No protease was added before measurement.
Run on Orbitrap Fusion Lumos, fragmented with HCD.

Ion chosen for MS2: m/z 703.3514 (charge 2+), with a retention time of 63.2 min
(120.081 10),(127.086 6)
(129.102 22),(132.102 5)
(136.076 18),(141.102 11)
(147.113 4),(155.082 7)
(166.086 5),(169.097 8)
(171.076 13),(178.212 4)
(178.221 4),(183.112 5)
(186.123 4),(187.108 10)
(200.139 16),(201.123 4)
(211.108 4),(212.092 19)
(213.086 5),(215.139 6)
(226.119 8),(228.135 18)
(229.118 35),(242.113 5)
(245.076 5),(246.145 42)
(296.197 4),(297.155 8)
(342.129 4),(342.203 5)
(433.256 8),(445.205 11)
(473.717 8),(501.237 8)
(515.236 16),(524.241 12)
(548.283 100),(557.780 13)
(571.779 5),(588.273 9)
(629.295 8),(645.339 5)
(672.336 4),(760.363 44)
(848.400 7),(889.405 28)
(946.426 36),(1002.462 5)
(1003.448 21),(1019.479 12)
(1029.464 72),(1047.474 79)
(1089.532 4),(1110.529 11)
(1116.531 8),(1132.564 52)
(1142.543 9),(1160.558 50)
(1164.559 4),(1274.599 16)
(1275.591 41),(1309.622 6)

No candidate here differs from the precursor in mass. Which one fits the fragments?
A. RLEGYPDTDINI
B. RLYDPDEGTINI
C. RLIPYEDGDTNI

Option B, RLYDPDEGTINI.

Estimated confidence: 99%
Annotation:
  132.102 y1
  246.145 y2
  433.256 b3
  548.283 b4
  645.339 b5
  760.363 b6
  889.405 b7
  445.205 b7++
  946.426 b8
  473.717 b8++
  1047.474 b9
  524.241 b9++
  1160.558 b10
  1274.599 b11
  228.135 y2-H2O
  229.118 y2-NH3
  342.203 y3-NH3
  1029.464 b9-H2O
  515.236 b9-H2O++
  1142.543 b10-H2O
  571.779 b10-H2O++
  629.295 b11-NH3++
  1019.479 a9
  1132.564 a10
  213.086 int(DP)
  215.139 int(TI)
  245.076 int(DE)
  342.129 int(PDE)
  136.076 imm(Y)